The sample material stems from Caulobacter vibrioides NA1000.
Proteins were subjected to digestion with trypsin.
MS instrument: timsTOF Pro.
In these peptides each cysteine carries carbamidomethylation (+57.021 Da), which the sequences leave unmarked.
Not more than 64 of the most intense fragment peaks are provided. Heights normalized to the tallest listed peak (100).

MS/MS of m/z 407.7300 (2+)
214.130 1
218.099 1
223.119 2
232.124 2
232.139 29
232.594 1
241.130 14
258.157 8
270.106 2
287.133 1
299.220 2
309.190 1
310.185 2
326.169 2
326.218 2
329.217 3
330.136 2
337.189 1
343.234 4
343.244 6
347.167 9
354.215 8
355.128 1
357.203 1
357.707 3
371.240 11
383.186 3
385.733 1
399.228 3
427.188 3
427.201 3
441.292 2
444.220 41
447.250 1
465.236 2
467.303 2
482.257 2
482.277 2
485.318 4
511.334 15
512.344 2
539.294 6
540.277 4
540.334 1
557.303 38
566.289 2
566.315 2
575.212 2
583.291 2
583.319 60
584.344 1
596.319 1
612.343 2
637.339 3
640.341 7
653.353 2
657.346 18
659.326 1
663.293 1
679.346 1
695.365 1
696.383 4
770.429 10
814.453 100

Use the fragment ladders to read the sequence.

A neutral mass of 813.445 Da follows from the precursor at m/z 407.7300 with charge 2+.

The y ladder begins at 19.018 (water plus a proton) and is read from the C-terminus:
y2 232.139: +213.121 = a gap that fits G + R, or N + V (order open)
y3 347.167: +115.028 = D
y4 444.220: +97.053 = P
y5 557.303: +113.083 = L/I
Interval from the last y ion to the full peptide (MH+): 257.15 = a gap that fits E + K, or R + T (order open)

b series | from N-terminus | start H+ (1.007):
b2 258.157: +257.150 = a gap that fits E + K, or R + T (order open)
b3 371.240: +113.083 = L/I
b5 583.319: +212.079 = a gap that fits D + P (order open)
b6 640.341: +57.022 = G
What is left from the last b ion to MH+ less water: 156.10 = R

Reading, N- to C-terminus: {257.150}LPDGR (unresolved stretches are given as masses). Mass does not tell L from I, so L stands for either.

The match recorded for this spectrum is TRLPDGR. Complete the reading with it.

TR accounts for the 257.150 gap (calc. 257.149).
The peptide's calculated mass is 813.446 Da.

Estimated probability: 0.99
Peak identities:
- p, 814.453
- b5, 583.319
- y4, 444.220
- y5, 557.303
- y2, 232.139
- b2-NH3, 241.130
- b3, 371.240
- y3, 347.167
- b2, 258.157
- b3-NH3, 354.215
- b6, 640.341
- y5-H2O, 539.294
- a3, 343.244
- y5-NH3, 540.277
- y6-NH3, 696.383
- int PDG, 270.106
- b5-NH3, 566.289
- a6, 612.343
- int LPD, 326.169
- y2-H2O, 214.130
- y6^2+, 357.203